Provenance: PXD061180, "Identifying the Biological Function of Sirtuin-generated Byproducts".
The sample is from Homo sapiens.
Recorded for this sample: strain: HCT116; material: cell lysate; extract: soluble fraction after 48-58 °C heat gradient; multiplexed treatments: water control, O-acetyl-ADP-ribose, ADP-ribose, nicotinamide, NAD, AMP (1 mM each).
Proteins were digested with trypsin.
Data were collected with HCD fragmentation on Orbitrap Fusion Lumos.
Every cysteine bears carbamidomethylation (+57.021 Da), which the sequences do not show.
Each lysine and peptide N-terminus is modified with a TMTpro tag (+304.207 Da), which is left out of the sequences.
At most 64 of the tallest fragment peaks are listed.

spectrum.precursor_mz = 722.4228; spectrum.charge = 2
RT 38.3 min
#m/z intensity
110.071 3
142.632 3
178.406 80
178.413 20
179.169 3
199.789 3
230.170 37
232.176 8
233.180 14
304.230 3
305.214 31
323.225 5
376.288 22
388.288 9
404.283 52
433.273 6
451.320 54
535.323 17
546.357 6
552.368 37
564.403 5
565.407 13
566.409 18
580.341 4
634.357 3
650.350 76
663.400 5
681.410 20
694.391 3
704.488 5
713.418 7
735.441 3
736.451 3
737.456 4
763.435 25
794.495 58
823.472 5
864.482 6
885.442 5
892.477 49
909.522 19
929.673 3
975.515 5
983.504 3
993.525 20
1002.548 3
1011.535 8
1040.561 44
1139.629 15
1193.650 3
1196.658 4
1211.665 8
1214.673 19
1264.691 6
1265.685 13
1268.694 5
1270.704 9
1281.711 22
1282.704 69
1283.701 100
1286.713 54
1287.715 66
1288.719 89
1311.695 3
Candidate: VMDLETK
Posterior probability: 0.99
PTMs: only the fixed ones
Molecular formula: C51[13C]14H112N10[15N]4O19S
Precursor error: +0.7 ppm
Protein match: NHL repeat-containing protein 2 (NHLRC2, Q8NBF2)
Location: 558-564
Organism: Homo sapiens
Measured neutral mass: 1442.831 Da
Assignments:
451.320: y(1)
552.368: y(2)
681.410: y(3)
794.495: y(4)
909.522: y(5)
1040.561: y(6)
404.283: b(1)
535.323: b(2)
650.350: b(3)
763.435: b(4)
892.477: b(5)
993.525: b(6)
663.400: y(3)-18
975.515: b(6)-18
376.288: a(1)
735.441: a(4)
864.482: a(5)
713.418: precursor-18(2+)
305.214: intact tag